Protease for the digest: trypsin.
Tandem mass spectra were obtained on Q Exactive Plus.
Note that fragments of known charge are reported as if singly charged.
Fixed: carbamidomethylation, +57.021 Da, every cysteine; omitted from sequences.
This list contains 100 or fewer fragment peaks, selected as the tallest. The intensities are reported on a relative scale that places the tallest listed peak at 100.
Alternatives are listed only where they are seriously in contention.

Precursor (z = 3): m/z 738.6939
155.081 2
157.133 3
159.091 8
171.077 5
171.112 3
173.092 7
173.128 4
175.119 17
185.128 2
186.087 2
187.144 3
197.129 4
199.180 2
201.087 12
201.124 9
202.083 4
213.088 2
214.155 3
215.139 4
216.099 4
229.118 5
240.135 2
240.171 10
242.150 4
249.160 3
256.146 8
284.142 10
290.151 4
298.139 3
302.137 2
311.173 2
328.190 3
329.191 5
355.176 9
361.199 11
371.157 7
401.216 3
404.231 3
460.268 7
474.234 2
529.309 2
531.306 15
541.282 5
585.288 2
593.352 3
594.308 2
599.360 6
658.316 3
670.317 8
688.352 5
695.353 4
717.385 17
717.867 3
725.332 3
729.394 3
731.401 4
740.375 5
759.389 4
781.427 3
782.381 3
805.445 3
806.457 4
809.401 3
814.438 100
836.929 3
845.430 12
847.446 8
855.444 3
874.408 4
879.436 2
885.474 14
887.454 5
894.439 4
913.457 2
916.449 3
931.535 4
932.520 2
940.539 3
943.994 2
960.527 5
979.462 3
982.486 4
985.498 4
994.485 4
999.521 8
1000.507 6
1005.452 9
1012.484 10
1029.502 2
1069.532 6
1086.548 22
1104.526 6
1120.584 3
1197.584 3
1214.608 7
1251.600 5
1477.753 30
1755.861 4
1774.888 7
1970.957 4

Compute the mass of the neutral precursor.
2213.060 Da, i.e. (m/z − 1.00728) × 3.

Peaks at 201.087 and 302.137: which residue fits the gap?
The match is threonine (T): gap 101.050, residue mass 101.048.

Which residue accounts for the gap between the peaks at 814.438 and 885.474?
The spacing comes out at 71.036. That corresponds to alanine (A), residue mass 71.037.

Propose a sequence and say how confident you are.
{"AETSPWAGSLQSNAPWAVWR": "99%"}

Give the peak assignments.
159.091  Imm-W
171.112  internal-AV
173.092  a2
173.128  internal-SL-CO
175.119  y1
186.087  internal-NA
201.087  b2
201.124  internal-SL
202.083  internal-SN
214.155  internal-LQ-CO
216.099  internal-QS
242.150  internal-LQ
256.146  internal-PW-CO
284.142  internal-PW
302.137  b3
355.176  internal-PWA
361.199  y2
371.157  b4-H2O
460.268  y3
531.306  y4
717.385  y5
725.332  b7-H2O
814.438  y6
885.474  y7
913.457  y16++
982.486  y8-NH3
999.521  y8
1069.532  y9-NH3
1086.548  y9
1197.584  y10-NH3
1214.608  y10

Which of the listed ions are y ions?
y1, y2, y3, y4, y5, y6, y7, y8, y9, y10 and y16.

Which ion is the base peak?
The ion y6 accounts for m/z 814.438: the last 6 residues (PWAVWR), charge 1+.

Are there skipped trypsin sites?
None were missed.